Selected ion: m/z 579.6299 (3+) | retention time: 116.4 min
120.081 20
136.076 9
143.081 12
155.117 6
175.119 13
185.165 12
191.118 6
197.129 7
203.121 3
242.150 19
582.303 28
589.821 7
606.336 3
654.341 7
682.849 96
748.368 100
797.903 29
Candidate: AAVMGELNRDYVTAAR
ID confidence: 90%
Calculated mass: 1735.8676 Da
Precursor mass error: +0.2 ppm
Matched intensity: 78%
Cleavages seen: 6 of 15
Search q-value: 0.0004
Species: Pseudomonas putida
Annotation: 136.076 Y immonium; 143.081 b_2; 175.119 y_1; 242.150 b_3; 589.821 y_10²⁺; 654.341 y_11²⁺; 682.849 y_12²⁺; 748.368 y_13²⁺; 797.903 y_14²⁺

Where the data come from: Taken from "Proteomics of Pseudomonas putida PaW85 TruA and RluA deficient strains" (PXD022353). The material is from Pseudomonas putida KT2440. Experimental condition: strain: PaW85 (KT2440 isogenic); material: whole cells; genotype: truA deletion; medium: M9 glucose + casamino acids; time: mid-log phase. The peptides result from digestion with trypsin. Acquisition instrument: LTQ Orbitrap XL.